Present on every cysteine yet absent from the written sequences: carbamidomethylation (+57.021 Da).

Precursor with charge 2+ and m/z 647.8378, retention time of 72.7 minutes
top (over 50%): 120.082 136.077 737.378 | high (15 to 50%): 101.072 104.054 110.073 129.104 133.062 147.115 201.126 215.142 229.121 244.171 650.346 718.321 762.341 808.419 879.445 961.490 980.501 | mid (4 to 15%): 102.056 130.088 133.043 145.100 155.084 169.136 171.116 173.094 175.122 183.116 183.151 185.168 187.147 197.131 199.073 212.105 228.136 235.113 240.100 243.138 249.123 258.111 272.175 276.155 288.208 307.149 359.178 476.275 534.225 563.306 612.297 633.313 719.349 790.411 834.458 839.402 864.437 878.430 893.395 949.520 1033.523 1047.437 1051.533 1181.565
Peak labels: 104.054 -> imm. M, 120.082 -> imm. F, 129.104 -> y(1)-H2O, 130.088 -> y(1)-NH3, 136.077 -> imm. Y, 147.115 -> y(1), 171.116 -> b(2), 244.171 -> y(2), 359.178 -> internal PNF, 864.437 -> y(7), 961.490 -> y(8), 1181.565 -> y(10)
Assignment: IGYPNFIMDPK - fairly confident, 85%
Chemical formula: C61H91N13O16S
Precursor error: +14.1 ppm
Intensity explained: 35%
Bonds covered: 6 of 10
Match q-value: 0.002
Source protein: Endothelin-converting enzyme 1 (ECE1, P42892)
Protein's organism: Homo sapiens
Precursor neutral mass: 1293.661 Da
Peptide ends: one end was not made by the enzyme

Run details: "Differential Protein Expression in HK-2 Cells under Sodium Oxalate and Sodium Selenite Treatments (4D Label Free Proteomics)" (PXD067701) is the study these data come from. This sample is of Homo sapiens origin. Urea lysis, FASP trypsin digestion; nanoLC (EASY nLC 1200, 30 cm C18, 150 min gradient) on Q Exactive HF-X, data-dependent acquisition, HCD top 60. The sample: strain: HK-2; material: cells. Protease used: trypsin. Fragmentation mode: HCD.